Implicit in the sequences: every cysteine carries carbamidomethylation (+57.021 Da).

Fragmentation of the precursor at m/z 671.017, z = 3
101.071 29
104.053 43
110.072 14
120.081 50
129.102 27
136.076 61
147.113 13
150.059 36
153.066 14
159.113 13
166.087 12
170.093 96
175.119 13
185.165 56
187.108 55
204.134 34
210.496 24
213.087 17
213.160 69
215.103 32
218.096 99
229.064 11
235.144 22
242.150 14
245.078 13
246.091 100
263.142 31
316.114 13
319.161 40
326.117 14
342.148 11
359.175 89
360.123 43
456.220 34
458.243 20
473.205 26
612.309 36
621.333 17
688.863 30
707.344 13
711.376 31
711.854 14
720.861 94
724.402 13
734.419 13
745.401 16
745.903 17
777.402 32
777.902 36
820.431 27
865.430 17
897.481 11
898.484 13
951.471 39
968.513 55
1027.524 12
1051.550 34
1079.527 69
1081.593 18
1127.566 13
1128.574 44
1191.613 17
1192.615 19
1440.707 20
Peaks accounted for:
y1 +K 147.113
y2 +G 204.134
y3 +N[Deamidated] 319.161
y4 +H 456.220
y6 +GV 612.309
y7 +V 711.376
y9 +SV 897.481
y14 1440.707
y14^2 720.861
b2 +NM 246.091
b3 +I 359.175
y1-H2O 129.102
y2-NH3 187.108
y14-CH4SO^2 688.863
y14-H2O^2 711.854
b2-NH3 229.064
b3-NH3 342.148
a2 218.096
int VPEM[Oxidation] 473.205
immonium M 104.053
immonium H 110.072
Plausible peptides: {"NMIIVPEM[Oxidation]IGSVVGVHN[Deamidated]GK": "90%", "NMIVIPEM[Oxidation]IGSVVGVHN[Deamidated]GK": "5%"}
The peaks leave doubt about the order of one residue pair.
PTMs: oxidation on M8 and deamidation on N17 | Molecular formula: C87H147N23O27S2 | Matched intensity: 40% | Bonds covered: 10 of 18 | Neutral mass: 2010.029 Da | Order taken from the database: N1-M2, I4-V5, P6-G10, S11-V12, G14-V15

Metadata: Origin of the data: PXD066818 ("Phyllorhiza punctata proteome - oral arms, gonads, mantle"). Sample conditions: organism: Phyllorhiza punctata; material: gonads; setting: aquarium-maintained adults. Digestion protease: trypsin. Acquisition was done on Q Exactive HF.